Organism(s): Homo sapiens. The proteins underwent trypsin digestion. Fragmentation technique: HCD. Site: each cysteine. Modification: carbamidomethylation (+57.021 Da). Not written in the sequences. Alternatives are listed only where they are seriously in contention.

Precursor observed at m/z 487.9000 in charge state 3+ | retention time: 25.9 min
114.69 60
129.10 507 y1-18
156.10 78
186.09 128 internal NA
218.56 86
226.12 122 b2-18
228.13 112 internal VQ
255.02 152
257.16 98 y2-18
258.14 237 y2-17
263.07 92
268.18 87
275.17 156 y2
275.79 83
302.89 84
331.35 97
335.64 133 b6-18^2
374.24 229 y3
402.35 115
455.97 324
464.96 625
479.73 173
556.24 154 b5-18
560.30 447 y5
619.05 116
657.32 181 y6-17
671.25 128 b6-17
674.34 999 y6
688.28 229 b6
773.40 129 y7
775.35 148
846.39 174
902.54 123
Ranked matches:
#1 DKDNTNVNADVQK via the M+1 peak - probable
Modifications: none | Molecular formula: C58H97N19O25 | Explained intensity: 60% | Species: Homo sapiens